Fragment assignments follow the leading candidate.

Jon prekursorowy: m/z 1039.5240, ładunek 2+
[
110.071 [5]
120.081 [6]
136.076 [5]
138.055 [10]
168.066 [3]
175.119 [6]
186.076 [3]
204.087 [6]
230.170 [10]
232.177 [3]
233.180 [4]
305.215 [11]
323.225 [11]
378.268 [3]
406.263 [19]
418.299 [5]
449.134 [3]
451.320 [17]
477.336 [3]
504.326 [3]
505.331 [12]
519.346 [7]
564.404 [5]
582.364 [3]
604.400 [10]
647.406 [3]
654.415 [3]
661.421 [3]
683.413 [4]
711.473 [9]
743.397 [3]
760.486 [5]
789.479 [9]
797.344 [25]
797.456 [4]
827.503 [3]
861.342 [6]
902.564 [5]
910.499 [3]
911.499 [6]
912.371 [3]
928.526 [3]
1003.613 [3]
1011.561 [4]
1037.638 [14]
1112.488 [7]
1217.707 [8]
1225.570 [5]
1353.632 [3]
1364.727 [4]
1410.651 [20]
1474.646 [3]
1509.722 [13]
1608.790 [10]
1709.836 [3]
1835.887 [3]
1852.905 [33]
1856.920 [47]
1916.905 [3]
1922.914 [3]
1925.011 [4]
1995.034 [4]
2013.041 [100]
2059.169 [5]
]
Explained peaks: y1 at 175.119, y7 at 861.342, y13 at 1474.646, b1 at 406.263, b2 at 505.331, b3 at 604.400, b4 at 661.421, b5 at 789.479, b6 at 902.564, b7 at 1003.613, b9 at 1217.707, y7-CH4SO at 797.344, y8-CH4SO at 912.371, y10-CH4SO at 1112.488, y11-CH4SO at 1225.570, y12-CH4SO at 1353.632, y13-CH4SO at 1410.651, y14-CH4SO at 1509.722, y15-CH4SO at 1608.790, a1 at 378.268, a2 at 477.336, immonium Y at 136.076, whole tag at 305.215
Best candidate: [TMTpro]-TVVGQITVDM[Oxidation]MYGGMR 60%; alternatively [TMTpro]-TVVGQITVDMM[Oxidation]YGGMR 20%; alternatively [TMTpro]-TVVGQITVDMMYGGM[Oxidation]R 15%
These differ only in where the modification sits.
Measured neutral mass: 2077.033 Da

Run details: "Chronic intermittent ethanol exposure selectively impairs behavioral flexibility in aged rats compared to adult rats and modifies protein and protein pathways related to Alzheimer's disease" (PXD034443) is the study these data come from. Taxonomy: Rattus norvegicus. Experimental condition: material: hippocampus; time: young adult (8 weeks old at start); tmt mix: ethanol gavage and water gavage rats; fraction: 10. Proteins were cut into peptides with trypsin. Source instrument: Q Exactive HF.